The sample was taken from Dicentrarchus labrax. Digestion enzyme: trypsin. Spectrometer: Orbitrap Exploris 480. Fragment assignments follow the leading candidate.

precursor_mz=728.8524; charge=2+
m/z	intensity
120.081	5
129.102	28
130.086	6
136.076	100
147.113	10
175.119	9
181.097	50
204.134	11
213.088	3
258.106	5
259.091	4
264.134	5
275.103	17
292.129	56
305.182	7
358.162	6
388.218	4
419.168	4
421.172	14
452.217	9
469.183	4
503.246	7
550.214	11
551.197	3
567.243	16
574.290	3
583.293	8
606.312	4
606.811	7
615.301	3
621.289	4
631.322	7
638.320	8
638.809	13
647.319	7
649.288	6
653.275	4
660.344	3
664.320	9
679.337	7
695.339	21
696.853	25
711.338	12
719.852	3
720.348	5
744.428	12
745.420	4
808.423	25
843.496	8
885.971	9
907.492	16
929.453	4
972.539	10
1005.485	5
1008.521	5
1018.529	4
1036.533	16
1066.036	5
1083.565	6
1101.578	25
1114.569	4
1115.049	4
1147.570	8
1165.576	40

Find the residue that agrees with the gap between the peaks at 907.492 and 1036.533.
The residue matching the gap of 129.041 is glutamate (E), residue mass 129.043.

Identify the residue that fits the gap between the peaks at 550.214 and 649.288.
The residue matching the gap of 99.074 is valine (V), residue mass 99.068.

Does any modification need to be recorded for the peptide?
Yes, namely oxidation on M9.

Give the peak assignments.
y1 +K 147.113; y2 +G 204.134; y3 +T 305.182; y4 +M[+15.9949] 452.217; y5 +D 567.243; y6 +K 695.339; y7 +L 808.423; y8 +V 907.492; y9 +E 1036.533; y10 +E 1165.576; y10++ 583.293; y11++ +Q 647.319; b2 +YQ 292.129; b3 +E 421.172; b4 +E 550.214; b5 +V 649.288; b8 +LKD 1005.485; b8++ 503.246; y1-H2O 129.102; y1-NH3 130.086; y4-CH4SO 388.218; y7-CH4SO 744.428; y8-CH4SO 843.496; y9-CH4SO 972.539; y9-H2O 1018.529; y10-CH4SO 1101.578; y10-H2O 1147.570; y10-H2O++ 574.290; y11-H2O++ 638.320; y11-NH3++ 638.809; b2-NH3 275.103; a2 264.134; a5 621.289; prec-CH4SO++ 696.853; prec-H2O++ 719.852; int(QE) 258.106; int(EE) 259.091; int(EEV) 358.162; immonium Y 136.076; prec-H2O++ isotope 720.348

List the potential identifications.
YQEEVLKDM[+15.9949]TGK (0.99)

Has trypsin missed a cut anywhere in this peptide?
missed=1; after K7.

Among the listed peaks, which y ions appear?
y1, y2, y3, y4, y5, y6, y7, y8, y9, y10 and y11.